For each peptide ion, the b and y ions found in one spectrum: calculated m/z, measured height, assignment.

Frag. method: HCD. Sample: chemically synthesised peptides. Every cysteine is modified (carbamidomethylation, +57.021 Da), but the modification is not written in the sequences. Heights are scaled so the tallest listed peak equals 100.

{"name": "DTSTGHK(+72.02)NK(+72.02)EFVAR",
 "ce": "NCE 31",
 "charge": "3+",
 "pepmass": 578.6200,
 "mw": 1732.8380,
 "mz_array": [175.12, 217.08, 246.16, 246.65, 304.11, 311.17, 345.22, 411.23, 468.25, 492.29, 557.26, 568.31, 599.24, 621.34, 636.84, 665.35, 695.32, 715.87, 759.39, 780.37, 799.36, 809.91, 821.45, 913.40, 935.49, 1113.52, 1135.61, 1242.56, 1329.69],
 "intensity_array": [33, 50, 30, 5, 2, 1, 31, 5, 2, 80, 9, 3, 3, 52, 31, 30, 1, 30, 100, 1, 5, 2, 16, 8, 27, 3, 26, 1, 3],
 "ann": ["y1", "b2", "y2", "y4^2", "b3", "y5^2", "y3", "y6^2", "y7^2", "y4", "b9^2", "y8^2", "b6", "y5", "y9^2", "y10^2", "b11^2", "y11^2", "y12^2", "b13^2", "b7", "y13^2", "y6", "b8", "y7", "b9", "y8", "b10", "y10"]}

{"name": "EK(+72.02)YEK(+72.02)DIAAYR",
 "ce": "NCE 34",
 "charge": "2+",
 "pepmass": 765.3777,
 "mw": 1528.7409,
 "mz_array": [175.12, 330.17, 338.18, 409.22, 454.75, 480.26, 493.23, 593.34, 600.80, 622.27, 700.86, 708.37, 908.48, 1037.53, 1200.59, 1400.71],
 "intensity_array": [15, 25, 12, 19, 2, 31, 13, 35, 1, 1, 1, 51, 49, 56, 100, 1],
 "ann": ["y1", "b2", "y2", "y3", "y7^2", "y4", "b3", "y5", "y9^2", "b4", "y10^2", "y6", "y7", "y8", "y9", "y10"]}

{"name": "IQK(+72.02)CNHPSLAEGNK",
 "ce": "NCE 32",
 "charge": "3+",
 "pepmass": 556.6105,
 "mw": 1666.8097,
 "mz_array": [147.11, 224.11, 242.15, 261.16, 318.18, 358.67, 359.69, 408.22, 442.27, 447.22, 475.73, 476.75, 518.26, 519.25, 533.77, 575.79, 602.30, 613.78, 631.34, 716.34, 718.37, 777.87, 815.43, 950.45, 952.48, 1037.48, 1066.53],
 "intensity_array": [35, 5, 59, 17, 53, 5, 3, 38, 12, 20, 20, 8, 28, 4, 10, 13, 39, 7, 15, 3, 23, 1, 100, 1, 11, 7, 5],
 "ann": ["y1", "y4^2", "b2", "y2", "y3", "b5^2", "y7^2", "y8^2", "b3", "y4", "b7^2", "y9^2", "y5", "b8^2", "y10^2", "b9^2", "b4", "y11^2", "y6", "b5", "y7", "y13^2", "y8", "b7", "y9", "b8", "y10"]}

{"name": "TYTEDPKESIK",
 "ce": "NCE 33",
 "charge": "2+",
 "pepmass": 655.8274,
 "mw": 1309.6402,
 "mz_array": [147.11, 260.20, 265.12, 347.23, 366.17, 473.25, 476.27, 495.21, 605.30, 610.24],
 "intensity_array": [54, 28, 15, 100, 9, 4, 71, 14, 78, 7],
 "ann": ["y1", "y2", "b2", "y3", "b3", "y8^2", "y4", "b4", "y10^2", "b5"]}

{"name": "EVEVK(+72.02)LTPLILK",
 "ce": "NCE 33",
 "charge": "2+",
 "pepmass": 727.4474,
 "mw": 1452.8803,
 "mz_array": [147.11, 229.12, 260.20, 358.16, 373.28, 499.34, 583.42, 657.35, 684.47, 797.55, 997.67, 1096.73, 1225.78],
 "intensity_array": [49, 61, 45, 57, 22, 11, 100, 8, 69, 87, 72, 33, 24],
 "ann": ["y1", "b2", "y2", "b3", "y3", "y8^2", "y5", "b5", "y6", "y7", "y8", "y9", "y10"]}

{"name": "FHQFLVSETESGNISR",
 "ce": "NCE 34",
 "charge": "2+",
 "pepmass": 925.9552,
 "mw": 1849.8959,
 "mz_array": [175.12, 262.15, 285.13, 413.19, 546.30, 560.26, 633.33, 673.35, 762.37, 772.41, 852.42, 863.42, 992.46, 1079.50, 1178.56, 1291.65, 1438.72, 1566.78],
 "intensity_array": [18, 4, 100, 58, 4, 14, 14, 12, 5, 6, 6, 16, 12, 74, 56, 43, 55, 44],
 "ann": ["y1", "y2", "b2", "b3", "y5", "b4", "y6", "b5", "y7", "b6", "y15^2", "y8", "y9", "y10", "y11", "y12", "y13", "y14"]}

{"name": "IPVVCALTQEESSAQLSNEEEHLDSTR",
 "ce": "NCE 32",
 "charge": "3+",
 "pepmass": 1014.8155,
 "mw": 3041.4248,
 "mz_array": [175.12, 211.14, 310.21, 363.20, 409.28, 478.23, 558.25, 569.31, 591.31, 615.27, 640.35, 715.33, 728.37, 753.43, 779.36, 814.88, 854.48, 857.41, 901.91, 982.54, 986.45, 1030.95, 1094.98, 1111.58, 1145.51, 1202.05, 1226.57, 1229.54, 1237.57, 1240.62, 1316.57, 1317.58, 1327.66, 1367.12, 1416.65, 1429.66, 1434.66, 1485.73, 1557.71, 1613.78, 1726.87],
 "intensity_array": [36, 60, 36, 25, 22, 33, 13, 37, 24, 38, 34, 12, 13, 25, 13, 22, 5, 44, 12, 21, 20, 28, 2, 5, 25, 38, 6, 19, 16, 8, 55, 100, 15, 37, 1, 21, 4, 3, 9, 8, 3],
 "ann": ["y1", "b2", "b3", "y3", "b4", "y4", "y9^2", "b5", "y5", "y10^2", "b6", "y12^2", "y6", "b7", "y13^2", "y14^2", "b8", "y7", "y16^2", "b9", "y8", "y18^2", "y19^2", "b10", "y20^2", "y21^2", "b22^2", "y10", "y22^2", "b11", "y11", "y23^2", "b12", "y24^2", "y25^2", "y12", "b26^2", "b14", "y13", "b15", "b16"]}

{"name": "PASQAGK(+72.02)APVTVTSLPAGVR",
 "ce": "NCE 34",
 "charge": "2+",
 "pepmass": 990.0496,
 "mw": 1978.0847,
 "mz_array": [169.10, 175.12, 256.13, 384.19, 455.22, 499.30, 512.25, 612.38, 684.36, 699.41, 712.36, 783.40, 800.46, 899.53, 1000.58, 1196.70, 1267.74, 1524.87],
 "intensity_array": [19, 40, 19, 30, 13, 36, 5, 5, 6, 7, 16, 8, 8, 6, 14, 100, 38, 18],
 "ann": ["b2", "y1", "b3", "b4", "b5", "y5", "b6", "y6", "b14^2", "y7", "b7", "b8", "y8", "y9", "y10", "y12", "y13", "y15"]}

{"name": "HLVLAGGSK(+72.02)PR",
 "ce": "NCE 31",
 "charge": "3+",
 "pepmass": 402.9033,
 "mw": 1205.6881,
 "mz_array": [136.59, 175.12, 232.15, 236.65, 251.15, 267.67, 272.17, 280.16, 296.18, 308.67, 324.70, 337.19, 350.22, 372.70, 463.30, 468.27, 472.29, 534.34, 559.32, 591.36, 616.34, 648.38, 673.36, 744.40, 857.48],
 "intensity_array": [4, 53, 3, 8, 40, 14, 100, 4, 3, 8, 1, 2, 66, 4, 71, 2, 28, 24, 31, 8, 36, 8, 45, 10, 1],
 "ann": ["y2^2", "y1", "b4^2", "y3^2", "b2", "b5^2", "y2", "y4^2", "b6^2", "y5^2", "b7^2", "y6^2", "b3", "y7^2", "b4", "b9^2", "y3", "b5", "y4", "b6", "y5", "b7", "y6", "y7", "y8"]}

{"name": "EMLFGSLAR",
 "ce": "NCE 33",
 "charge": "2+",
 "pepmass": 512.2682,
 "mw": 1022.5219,
 "mz_array": [175.12, 246.16, 261.09, 325.68, 359.24, 374.17, 446.27, 503.29, 650.36, 763.45, 894.49],
 "intensity_array": [19, 5, 30, 2, 5, 3, 12, 98, 100, 54, 2],
 "ann": ["y1", "y2", "b2", "y6^2", "y3", "b3", "y4", "y5", "y6", "y7", "y8"]}

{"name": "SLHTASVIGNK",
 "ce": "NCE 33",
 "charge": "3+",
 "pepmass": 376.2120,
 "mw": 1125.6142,
 "mz_array": [147.11, 201.12, 216.13, 261.16, 318.18, 338.18, 431.26, 439.23, 510.27, 530.33, 597.30, 696.37],
 "intensity_array": [35, 11, 4, 29, 100, 36, 63, 16, 14, 5, 19, 2],
 "ann": ["y1", "b2", "y4^2", "y2", "y3", "b3", "y4", "b4", "b5", "y5", "b6", "b7"]}

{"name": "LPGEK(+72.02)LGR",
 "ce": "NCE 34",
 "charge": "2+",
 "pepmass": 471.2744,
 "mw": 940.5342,
 "mz_array": [175.12, 211.14, 232.14, 268.17, 345.22, 397.21, 414.73, 545.34, 597.32, 674.38, 731.40, 828.46],
 "intensity_array": [11, 2, 4, 1, 8, 1, 100, 11, 2, 9, 62, 23],
 "ann": ["y1", "b2", "y2", "b3", "y3", "b4", "y7^2", "y4", "b5", "y5", "y6", "y7"]}

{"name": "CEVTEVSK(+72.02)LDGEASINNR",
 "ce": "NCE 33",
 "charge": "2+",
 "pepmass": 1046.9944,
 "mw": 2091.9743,
 "mz_array": [175.12, 289.16, 403.20, 516.29, 603.32, 674.36, 860.42, 975.45, 1088.53, 1288.65, 1375.68, 1474.75, 1603.79, 1704.84],
 "intensity_array": [23, 9, 21, 10, 26, 22, 79, 73, 56, 30, 100, 29, 21, 29],
 "ann": ["y1", "y2", "y3", "y4", "y5", "y6", "y8", "y9", "y10", "y11", "y12", "y13", "y14", "y15"]}

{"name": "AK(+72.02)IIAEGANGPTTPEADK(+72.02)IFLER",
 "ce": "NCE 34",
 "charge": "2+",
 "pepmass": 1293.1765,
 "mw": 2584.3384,
 "mz_array": [175.12, 272.16, 385.24, 564.31, 877.51, 1063.58, 1289.67, 1390.72, 1588.82, 1645.84, 1759.89, 1887.94],
 "intensity_array": [39, 100, 47, 21, 48, 17, 67, 13, 29, 32, 22, 21],
 "ann": ["y1", "b2", "b3", "y4", "y6", "y8", "y10", "y11", "y13", "y14", "y15", "y17"]}